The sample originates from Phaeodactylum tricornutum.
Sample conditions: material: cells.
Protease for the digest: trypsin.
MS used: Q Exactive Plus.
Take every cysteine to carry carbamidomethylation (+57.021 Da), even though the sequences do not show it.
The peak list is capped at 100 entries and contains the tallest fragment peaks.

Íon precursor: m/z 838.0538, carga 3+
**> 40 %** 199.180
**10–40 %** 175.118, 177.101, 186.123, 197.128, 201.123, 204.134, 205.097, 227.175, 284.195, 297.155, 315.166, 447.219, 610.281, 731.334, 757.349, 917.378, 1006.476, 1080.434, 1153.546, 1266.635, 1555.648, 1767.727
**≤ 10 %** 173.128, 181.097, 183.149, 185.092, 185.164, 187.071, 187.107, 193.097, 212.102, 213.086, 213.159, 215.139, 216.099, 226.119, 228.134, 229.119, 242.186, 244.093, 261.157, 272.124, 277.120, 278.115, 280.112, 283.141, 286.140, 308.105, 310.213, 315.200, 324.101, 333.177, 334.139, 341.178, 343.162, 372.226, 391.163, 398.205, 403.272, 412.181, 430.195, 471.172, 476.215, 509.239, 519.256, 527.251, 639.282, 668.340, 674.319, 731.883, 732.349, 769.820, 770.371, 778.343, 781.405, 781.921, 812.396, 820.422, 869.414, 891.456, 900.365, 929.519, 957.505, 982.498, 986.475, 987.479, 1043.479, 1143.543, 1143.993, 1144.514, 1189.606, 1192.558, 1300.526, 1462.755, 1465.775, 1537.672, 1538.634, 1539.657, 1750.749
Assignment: LIGFEGKPDPGTGYYCFYNEGK
Match confidence: confident
Modifications: only the fixed ones | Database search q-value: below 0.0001 | From protein: Uncharacterized protein (PTTT1_LOCUS22937, A0A8J9SLY0) | Observed mass: 2511.140 Da
Marked peaks: y2 at 204.134 | y3 at 333.177 | y4 at 447.219 | y5 at 610.281 | y6 at 757.349 | y7 at 917.378 | y8 at 1080.434 | y10 at 1300.526 | y13 at 1555.648 | y15 at 1767.727 | b2 at 227.175 | b3 at 284.195 | b9 at 957.505 | y2-18 at 186.123 | y2-17 at 187.107 | y3-18 at 315.166 | y4-17 at 430.195 | y13-17 at 1538.634 | y13-17^2 at 769.820 | a2 at 199.180 | GF-28 internal at 177.101 | PD-28 internal at 185.092 | EG internal at 187.071 | GF internal at 205.097 | PD internal at 213.086 | GTG internal at 216.099 | NE internal at 244.093 | FE internal at 277.120 | CF-28 internal at 280.112 | CF internal at 308.105 | YC internal at 324.101 | GFE internal at 334.139 | GFEG internal at 391.163 | GKPD internal at 398.205 | YCF internal at 471.172 | PGTGY internal at 476.215